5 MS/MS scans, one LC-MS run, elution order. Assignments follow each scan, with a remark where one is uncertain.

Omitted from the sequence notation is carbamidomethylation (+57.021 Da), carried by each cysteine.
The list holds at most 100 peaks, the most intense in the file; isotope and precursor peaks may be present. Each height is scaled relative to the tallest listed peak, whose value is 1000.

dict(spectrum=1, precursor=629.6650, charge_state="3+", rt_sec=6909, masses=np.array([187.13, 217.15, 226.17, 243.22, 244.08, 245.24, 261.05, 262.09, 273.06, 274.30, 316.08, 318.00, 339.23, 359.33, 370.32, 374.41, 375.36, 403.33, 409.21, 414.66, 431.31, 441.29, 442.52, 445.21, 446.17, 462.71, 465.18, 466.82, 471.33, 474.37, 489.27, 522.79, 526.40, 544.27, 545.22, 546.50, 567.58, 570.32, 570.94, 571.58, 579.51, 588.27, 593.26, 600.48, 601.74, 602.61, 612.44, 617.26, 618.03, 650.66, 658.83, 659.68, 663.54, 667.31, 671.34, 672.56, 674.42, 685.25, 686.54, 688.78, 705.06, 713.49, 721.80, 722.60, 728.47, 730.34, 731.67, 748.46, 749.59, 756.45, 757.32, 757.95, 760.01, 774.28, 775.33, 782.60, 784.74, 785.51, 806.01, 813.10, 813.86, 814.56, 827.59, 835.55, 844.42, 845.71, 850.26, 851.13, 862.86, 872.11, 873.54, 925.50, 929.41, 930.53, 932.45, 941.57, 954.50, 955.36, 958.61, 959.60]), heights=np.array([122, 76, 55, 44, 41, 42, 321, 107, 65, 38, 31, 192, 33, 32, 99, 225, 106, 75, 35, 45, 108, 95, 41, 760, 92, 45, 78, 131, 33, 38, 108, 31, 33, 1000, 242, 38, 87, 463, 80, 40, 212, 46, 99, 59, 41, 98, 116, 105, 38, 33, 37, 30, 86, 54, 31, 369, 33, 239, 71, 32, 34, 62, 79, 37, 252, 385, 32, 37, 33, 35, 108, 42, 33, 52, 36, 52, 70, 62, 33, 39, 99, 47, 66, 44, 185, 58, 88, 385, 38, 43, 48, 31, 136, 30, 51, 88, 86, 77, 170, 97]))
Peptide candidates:
#1 TDTWLQSLLVWSPGQR | doubtful
#2 SVMIDASHLPFAQNISR via the M+1 peak | doubtful
More than one peptide fits the precursor and some of the fragments.
Peak labels, taking the likeliest candidate: 217.15 = b2, 318.00 = b3, 544.27 = y5, 545.22 = y5 isotope, 570.32 = b10-H2O++, 579.51 = b10++, 617.26 = b5, 663.54 = b11-H2O++, 672.56 = b11++, 730.34 = y6

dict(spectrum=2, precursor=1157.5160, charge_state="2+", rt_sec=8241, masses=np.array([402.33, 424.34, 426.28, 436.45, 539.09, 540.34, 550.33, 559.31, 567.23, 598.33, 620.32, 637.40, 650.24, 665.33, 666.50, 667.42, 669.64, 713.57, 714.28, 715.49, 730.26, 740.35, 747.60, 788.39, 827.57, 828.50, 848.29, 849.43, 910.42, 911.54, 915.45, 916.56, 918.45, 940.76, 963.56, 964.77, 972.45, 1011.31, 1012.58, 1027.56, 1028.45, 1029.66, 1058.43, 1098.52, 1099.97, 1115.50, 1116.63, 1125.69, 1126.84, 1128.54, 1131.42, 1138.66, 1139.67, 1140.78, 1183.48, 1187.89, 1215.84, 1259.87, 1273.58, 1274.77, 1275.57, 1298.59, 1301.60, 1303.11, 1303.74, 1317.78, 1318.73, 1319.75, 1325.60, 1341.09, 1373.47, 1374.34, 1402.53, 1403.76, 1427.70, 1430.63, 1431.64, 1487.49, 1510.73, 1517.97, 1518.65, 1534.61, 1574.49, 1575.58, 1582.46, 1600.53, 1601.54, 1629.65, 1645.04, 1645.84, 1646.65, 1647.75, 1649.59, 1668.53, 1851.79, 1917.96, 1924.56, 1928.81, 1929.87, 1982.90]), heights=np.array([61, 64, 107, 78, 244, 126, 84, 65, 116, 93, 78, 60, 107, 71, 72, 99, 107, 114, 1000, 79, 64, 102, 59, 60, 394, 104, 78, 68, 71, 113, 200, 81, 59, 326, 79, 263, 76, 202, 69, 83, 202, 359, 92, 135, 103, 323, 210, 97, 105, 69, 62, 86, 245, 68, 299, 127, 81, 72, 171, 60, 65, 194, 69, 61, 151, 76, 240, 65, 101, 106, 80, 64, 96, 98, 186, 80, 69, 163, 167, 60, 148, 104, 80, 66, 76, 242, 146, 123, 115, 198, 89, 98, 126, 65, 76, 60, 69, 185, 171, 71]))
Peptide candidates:
#1 AEGQPDAAM[Oxidation]EDGDALIFMNFR | confident
Modifications: oxidation on M9
Matched intensity: 35%
Taxon: Escherichia coli
Order not shown by the fragments: A1-Q4, P5-D6, G12-D13, M18-R21
Peak labels: 567.23 = y4, 598.33 = b6, 714.28 = y5, 740.35 = b8, 827.57 = y6, 828.50 = y6 isotope, 940.76 = y7, 1011.31 = y8, 1131.42 = b11, 1183.48 = y10, 1275.57 = a13, 1298.59 = y11, 1427.70 = y12, 1487.49 = b15, 1574.49 = y13, 1575.58 = y13 isotope, 1600.53 = b16, 1601.54 = b16 isotope, 1645.84 = y14, 1646.65 = y14 isotope, 1928.81 = y17, 1929.87 = y17 isotope

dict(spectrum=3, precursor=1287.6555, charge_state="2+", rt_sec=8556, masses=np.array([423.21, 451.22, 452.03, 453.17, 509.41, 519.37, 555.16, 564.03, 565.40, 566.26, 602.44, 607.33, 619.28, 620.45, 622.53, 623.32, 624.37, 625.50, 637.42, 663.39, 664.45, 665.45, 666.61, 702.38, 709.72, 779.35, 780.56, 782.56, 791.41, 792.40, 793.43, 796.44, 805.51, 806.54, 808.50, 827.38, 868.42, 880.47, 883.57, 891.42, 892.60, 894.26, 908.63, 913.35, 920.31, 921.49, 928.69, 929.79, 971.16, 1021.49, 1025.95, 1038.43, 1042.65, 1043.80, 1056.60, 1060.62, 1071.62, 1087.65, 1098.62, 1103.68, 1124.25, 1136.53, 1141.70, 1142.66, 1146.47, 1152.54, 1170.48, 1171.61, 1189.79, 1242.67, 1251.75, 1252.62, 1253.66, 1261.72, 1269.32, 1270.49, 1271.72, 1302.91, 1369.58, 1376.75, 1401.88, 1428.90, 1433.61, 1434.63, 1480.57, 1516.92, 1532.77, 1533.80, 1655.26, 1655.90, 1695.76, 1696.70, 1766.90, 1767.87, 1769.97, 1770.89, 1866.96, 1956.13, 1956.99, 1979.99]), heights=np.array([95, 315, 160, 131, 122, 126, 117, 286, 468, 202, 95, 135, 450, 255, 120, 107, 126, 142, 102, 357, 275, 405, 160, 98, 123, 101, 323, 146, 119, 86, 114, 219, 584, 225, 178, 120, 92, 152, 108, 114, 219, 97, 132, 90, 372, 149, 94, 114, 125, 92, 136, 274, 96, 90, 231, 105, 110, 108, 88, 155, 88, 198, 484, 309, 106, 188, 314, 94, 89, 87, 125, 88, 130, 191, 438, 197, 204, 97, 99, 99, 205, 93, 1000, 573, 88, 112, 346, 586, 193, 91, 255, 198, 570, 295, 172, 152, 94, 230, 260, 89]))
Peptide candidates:
#1 LAIAPENVAYVGDDLIDWPVM[Oxidation]EK | confident
Modifications: oxidation on M21
Matched intensity: 41%
Taxon: Escherichia coli
Order not shown by the fragments: L1-A4, P5-E6, N7-V8, P19-V20, M21-K23
Peak labels: 423.21 = y3, 619.28 = y5, 780.56 = a8, 791.41 = b8-NH3, 805.51 = y6, 806.54 = y6 isotope, 808.50 = b8, 920.31 = y7, 921.49 = y7 isotope, 1042.65 = b10, 1103.68 = y19++, 1141.70 = b11, 1142.66 = b11 isotope, 1146.47 = y9, 1261.72 = y10, 1376.75 = y11, 1428.90 = b14, 1433.61 = y12, 1434.63 = y12 isotope, 1532.77 = y13, 1695.76 = y14, 1696.70 = y14 isotope, 1766.90 = y15, 1767.87 = y15 isotope, 1769.97 = b17, 1770.89 = b17 isotope, 1956.13 = b18, 1956.99 = b18 isotope, 1979.99 = y17

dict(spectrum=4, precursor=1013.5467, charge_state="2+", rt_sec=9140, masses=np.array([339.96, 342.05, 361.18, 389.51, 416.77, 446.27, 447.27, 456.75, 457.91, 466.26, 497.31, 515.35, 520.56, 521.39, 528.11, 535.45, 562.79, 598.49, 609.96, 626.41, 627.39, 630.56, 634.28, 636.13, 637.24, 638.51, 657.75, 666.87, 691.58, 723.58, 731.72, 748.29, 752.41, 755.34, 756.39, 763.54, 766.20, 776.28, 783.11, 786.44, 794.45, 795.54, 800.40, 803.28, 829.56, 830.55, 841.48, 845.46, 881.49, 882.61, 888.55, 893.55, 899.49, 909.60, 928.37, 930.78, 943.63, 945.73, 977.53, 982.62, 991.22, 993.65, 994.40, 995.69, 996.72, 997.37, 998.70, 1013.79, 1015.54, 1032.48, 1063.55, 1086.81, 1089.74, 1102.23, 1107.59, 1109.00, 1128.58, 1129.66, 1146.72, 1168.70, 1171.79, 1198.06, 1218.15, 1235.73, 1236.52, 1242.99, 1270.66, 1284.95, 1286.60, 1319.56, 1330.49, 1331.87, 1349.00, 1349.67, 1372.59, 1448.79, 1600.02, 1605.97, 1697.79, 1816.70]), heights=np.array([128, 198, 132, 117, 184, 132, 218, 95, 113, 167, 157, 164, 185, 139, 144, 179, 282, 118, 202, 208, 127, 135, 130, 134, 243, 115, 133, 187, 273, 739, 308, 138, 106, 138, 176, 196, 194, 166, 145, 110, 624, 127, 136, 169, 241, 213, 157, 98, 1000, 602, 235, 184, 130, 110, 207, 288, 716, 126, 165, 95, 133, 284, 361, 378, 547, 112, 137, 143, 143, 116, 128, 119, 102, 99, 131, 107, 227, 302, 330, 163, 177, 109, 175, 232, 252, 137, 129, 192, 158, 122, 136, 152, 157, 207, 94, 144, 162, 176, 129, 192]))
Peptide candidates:
#1 FGNFLVLQLLSAGAEYQR | fairly confident
Modifications: none
Matched intensity: 22%
Taxon: Escherichia coli
Order not shown by the fragments: F1-L7, G13-R18
Peak labels: 466.26 = b4 or y3, 723.58 = y6, 763.54 = a7, 794.45 = y7, 795.54 = y7 isotope, 881.49 = y8, 882.61 = y8 isotope, 977.53 = y9-NH3, 994.40 = y9, 1107.59 = y10, 1235.73 = y11

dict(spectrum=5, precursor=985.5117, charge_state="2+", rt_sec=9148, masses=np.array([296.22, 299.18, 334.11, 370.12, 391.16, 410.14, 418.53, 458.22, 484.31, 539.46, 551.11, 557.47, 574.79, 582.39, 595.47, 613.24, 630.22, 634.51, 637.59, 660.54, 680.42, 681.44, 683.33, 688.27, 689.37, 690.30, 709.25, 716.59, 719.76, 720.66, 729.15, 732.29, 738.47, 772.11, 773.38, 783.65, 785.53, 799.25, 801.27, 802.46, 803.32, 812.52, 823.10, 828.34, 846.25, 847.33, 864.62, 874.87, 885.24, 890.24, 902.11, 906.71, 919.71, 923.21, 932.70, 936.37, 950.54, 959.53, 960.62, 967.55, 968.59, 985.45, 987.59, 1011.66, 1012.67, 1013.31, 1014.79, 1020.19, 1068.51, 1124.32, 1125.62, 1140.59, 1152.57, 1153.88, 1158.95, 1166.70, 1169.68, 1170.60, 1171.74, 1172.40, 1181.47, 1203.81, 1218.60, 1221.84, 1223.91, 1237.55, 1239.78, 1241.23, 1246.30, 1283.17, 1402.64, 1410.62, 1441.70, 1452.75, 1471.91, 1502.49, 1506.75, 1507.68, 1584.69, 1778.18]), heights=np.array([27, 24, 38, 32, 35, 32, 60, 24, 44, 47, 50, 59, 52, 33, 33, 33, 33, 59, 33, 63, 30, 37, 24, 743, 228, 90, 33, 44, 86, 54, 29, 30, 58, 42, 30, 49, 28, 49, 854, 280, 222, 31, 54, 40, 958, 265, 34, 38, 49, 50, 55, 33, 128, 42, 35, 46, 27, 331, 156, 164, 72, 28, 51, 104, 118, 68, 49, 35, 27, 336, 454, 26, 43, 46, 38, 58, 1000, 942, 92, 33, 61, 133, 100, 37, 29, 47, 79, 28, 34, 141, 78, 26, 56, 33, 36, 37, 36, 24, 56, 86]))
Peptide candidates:
#1 [Gln->pyro-Glu]-QLAFNMLPLLPDSEGSVR | confident
Modifications: cyclisation to pyroglutamate on the N-terminus
Matched intensity: 48%
Taxon: Escherichia coli
Order not shown by the fragments: Q1-A3, F4-N5, P8-L9, S13-R18
Peak labels: 296.22 = b3, 557.47 = b5, 634.51 = y6, 688.27 = b6, 689.37 = b6 isotope, 732.29 = y7-NH3, 773.38 = a7, 801.27 = b7, 802.46 = b7 isotope, 828.34 = y8-H2O, 846.25 = y8, 847.33 = y8 isotope, 959.53 = y9, 960.62 = y9 isotope, 1011.66 = b9, 1152.57 = y11-NH3, 1169.68 = y11, 1203.81 = b11-H2O, 1221.84 = b11

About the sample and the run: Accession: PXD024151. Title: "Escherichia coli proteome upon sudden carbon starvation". The biological material was derived from Escherichia coli. Recorded for this sample: material: cells. Digestion was done with trypsin. Precursors were fragmented using CID; instrument: LTQ Orbitrap Elite. MS2 resolution: low (0.5 m/z tolerance).